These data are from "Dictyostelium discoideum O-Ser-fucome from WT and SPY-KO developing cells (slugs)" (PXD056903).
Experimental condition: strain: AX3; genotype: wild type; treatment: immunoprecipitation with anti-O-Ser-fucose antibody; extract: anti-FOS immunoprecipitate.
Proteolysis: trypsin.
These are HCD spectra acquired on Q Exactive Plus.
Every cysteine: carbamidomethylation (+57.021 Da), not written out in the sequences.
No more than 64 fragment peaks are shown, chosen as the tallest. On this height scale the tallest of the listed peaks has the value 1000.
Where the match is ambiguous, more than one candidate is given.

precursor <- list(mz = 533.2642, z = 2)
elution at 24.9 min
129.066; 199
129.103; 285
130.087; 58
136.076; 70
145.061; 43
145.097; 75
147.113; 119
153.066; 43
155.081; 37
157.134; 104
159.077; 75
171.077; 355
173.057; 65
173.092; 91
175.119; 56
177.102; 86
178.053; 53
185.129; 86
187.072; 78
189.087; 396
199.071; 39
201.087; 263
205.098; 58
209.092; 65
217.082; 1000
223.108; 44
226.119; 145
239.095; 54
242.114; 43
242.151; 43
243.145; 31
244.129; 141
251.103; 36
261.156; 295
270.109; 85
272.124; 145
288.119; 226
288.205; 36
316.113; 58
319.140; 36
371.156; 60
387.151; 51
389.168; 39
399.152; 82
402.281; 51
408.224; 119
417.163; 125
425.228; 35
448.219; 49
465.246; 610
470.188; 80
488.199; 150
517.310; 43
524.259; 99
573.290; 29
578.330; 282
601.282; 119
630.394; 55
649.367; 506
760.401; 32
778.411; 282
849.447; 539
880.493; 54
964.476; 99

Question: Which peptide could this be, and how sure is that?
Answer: TDAEAIGFNK, 99%

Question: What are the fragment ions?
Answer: 217.08 [b2]; 465.25 [y4]; 849.45 [y8]; 649.37 [y6]; 189.09 [a2]; 261.16 [y2]; 129.10 [y1-H2O]; 578.33 [y5]; 778.41 [y7]; 201.09 [int. AE]; 288.12 [b3]; 488.20 [b5]; 272.12 [int. AEA]; 244.13 [y2-NH3]; 417.16 [b4]; 601.28 [b6]; 147.11 [y1]; 408.22 [y3]; 964.48 [y9]; 524.26 [precursor-H2O^2+]; 173.09 [int. AE-CO]; 177.10 [int. GF-CO]; 270.11 [b3-H2O]; 399.15 [b4-H2O]; 470.19 [b5-H2O]; 187.07 [int. DA]; 159.08 [int. DA-CO]; 130.09 [y1-NH3]; 316.11 [int. DAE]; 205.10 [int. GF]; 387.15 [int. DAEA]; 448.22 [y4-NH3]; 242.15 [int. AIG]; 199.07 [b2-H2O]; 389.17 [a4]; 319.14 [int. GFN]; 425.23 [y8^2+]; 760.40 [y7-H2O]; 243.15 [y2-H2O]; 573.29 [a6]
Likely interfering peptide: LASYLDKVR, charge 2, m/z 532.81; its peaks: 175.12 [y1]; 185.13 [b2]; 402.28 [y3]; 517.31 [y4]; 630.39 [y5]; 880.49 [y7]